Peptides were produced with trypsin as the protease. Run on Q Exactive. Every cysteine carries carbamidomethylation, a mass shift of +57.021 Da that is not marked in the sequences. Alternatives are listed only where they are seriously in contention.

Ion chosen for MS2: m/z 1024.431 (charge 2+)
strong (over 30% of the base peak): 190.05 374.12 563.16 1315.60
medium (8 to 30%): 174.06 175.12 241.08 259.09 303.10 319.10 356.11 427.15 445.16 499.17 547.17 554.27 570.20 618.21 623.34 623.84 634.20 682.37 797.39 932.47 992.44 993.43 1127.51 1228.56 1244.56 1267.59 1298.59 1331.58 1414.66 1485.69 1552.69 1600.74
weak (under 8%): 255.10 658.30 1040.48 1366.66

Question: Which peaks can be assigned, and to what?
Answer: y11 = 1315.60, int(EED) = 374.12, b1 = 190.05, b4 = 563.16, b5 = 634.20, y9 = 1127.51, y5 = 682.37, y12 = 1414.66, y10 = 1228.56, int(EED-H2O) = 356.11, precursor-CH4SO++ = 992.44, int(EE) = 259.09, y1 = 175.12, int(EEDA) = 445.16, y4 = 554.27, b2 = 319.10, int(EE-H2O) = 241.08, b4-CH4SO = 499.17, y14 = 1600.74, y13 = 1485.69, b5-CH4SO = 570.20, y6 = 797.39, y8 = 1040.48, y11++ = 658.30, b2-CH4SO = 255.10

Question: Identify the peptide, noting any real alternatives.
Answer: (+42.01)-M(+15.99)EEDAVSTSNEDKTMFR - confident

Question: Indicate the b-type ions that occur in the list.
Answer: b1, b2, b4 and b5.

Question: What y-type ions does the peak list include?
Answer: y1, y4, y5, y6, y8, y9, y10, y11, y12, y13 and y14.

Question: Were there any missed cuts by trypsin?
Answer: The missed-cleavage count is 1, with no cut after K13.

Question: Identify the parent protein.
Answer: LIM zinc-binding domain-containing protein (DPMN_012012, A0A9D4N4R2), residues 1 to 17.